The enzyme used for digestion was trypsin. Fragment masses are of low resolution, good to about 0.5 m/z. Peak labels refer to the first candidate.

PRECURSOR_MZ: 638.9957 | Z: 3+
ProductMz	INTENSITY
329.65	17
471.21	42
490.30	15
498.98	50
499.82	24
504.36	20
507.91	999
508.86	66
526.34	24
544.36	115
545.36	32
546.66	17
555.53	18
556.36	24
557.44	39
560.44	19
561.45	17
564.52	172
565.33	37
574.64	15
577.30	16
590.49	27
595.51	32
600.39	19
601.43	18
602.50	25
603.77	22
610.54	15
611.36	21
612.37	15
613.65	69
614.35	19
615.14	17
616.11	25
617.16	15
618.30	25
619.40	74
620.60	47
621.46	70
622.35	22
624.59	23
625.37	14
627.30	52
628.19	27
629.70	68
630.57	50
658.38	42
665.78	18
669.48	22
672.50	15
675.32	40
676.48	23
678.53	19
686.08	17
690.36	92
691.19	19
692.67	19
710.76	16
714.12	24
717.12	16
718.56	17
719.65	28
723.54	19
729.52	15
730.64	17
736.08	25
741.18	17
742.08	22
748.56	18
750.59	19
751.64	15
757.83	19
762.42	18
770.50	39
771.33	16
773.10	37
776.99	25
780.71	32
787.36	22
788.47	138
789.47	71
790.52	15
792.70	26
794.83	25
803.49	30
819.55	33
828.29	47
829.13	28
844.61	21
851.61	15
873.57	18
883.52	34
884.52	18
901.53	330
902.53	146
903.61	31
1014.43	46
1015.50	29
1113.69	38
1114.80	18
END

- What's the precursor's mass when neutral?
  In daltons, 1913.965, from (m/z − 1.00728) × 3.

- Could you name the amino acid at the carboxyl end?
  Arginine [R].

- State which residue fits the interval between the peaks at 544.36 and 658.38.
  Taking the difference yields 114.02, in agreement with asparagine (N), residue mass 114.04.

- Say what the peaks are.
  544.36 y6+, 658.38 y7+, 1014.43 y10+, 507.91 y10++, 564.52 y11++, 675.32 b6+, 788.47 b7+, 901.53 b8+, 526.34 y6-H2O+, 883.52 b8-H2O+, 545.36 y6+ isotope, 676.48 b6+ isotope, 884.52 b8-H2O+ isotope, 902.53 b8+ isotope, 1015.50 y10+ isotope

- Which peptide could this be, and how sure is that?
  FLDIADLIPQMNPGGTGR (99%)

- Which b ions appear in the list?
  b6, b7 and b8.

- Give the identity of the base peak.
  It is y10++ at m/z 507.91: the last 10 residues (PQMNPGGTGR), charge 2+.

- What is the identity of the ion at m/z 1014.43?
  Ion: y10+. m/z: 1014.43. Corresponds to the last 10 residues (PQMNPGGTGR), charge 1+.

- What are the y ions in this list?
  y6, y7, y10 and y11.